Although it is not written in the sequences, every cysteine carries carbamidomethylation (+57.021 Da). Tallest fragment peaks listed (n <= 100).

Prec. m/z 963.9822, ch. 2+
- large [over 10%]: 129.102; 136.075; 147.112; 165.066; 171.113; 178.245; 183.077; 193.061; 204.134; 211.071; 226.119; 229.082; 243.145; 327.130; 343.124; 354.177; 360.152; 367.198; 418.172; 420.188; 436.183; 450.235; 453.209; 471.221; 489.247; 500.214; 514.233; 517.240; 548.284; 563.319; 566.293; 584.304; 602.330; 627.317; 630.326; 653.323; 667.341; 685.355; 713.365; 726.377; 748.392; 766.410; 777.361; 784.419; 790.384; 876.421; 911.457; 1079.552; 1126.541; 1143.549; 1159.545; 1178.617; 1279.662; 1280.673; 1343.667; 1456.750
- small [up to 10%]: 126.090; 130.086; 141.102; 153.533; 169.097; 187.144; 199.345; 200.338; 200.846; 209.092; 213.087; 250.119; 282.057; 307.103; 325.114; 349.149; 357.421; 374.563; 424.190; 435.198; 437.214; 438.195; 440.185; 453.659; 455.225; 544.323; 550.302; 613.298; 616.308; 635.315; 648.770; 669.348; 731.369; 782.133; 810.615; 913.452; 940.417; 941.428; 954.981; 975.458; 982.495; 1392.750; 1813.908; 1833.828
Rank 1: (+42.01)-EGNKITVPAGQYIM(+15.99)YGK (prob. 0.80)
Peak annotations: 1143.55 -> y10, 1079.55 -> y10-64, 129.10 -> y1-18, 566.29 -> b5-18, 584.30 -> b5, 517.24 -> internal-PAGQY, 354.18 -> internal-PAGQ, 514.23 -> y4, 367.20 -> y3, 630.33 -> internal-PAGQYI, 450.24 -> y4-64, 211.07 -> b2-18, 204.13 -> y2, 343.12 -> b3, 1343.67 -> y12, 226.12 -> internal-PAG, 685.36 -> b6, 471.22 -> b4, 453.21 -> b4-18, 1280.67 -> y12-64 iso1, 1279.66 -> y12-64, 667.34 -> b6-18, 766.41 -> b7-18, 563.32 -> y5-64, 627.32 -> y5, 136.08 -> immonium Y, 229.08 -> b2, 784.42 -> b7, 1178.62 -> y11-64, 790.38 -> y6, 1456.75 -> y13, 420.19 -> internal-AGQY, 147.11 -> y1, 726.38 -> y6-64, 911.46 -> y8-64, 424.19 -> internal-YIM(+15.99), 613.30 -> y11-17^2, 349.15 -> internal-GQY, 1392.75 -> y13-64, 954.98 -> parent-18^2, 325.11 -> b3-18, 982.50 -> y9-64, 130.09 -> y1-17, 975.46 -> y8

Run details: The sample was taken from Prevotella intermedia ATCC 25611 = DSM 20706. Sample details: strain: ATCC 25611; medium: brain-heart infusion and tryptic soy broth with hemin, vitamin K and cysteine; time: 24 h growth. The protease here was trypsin. Source instrument: Orbitrap Fusion Lumos.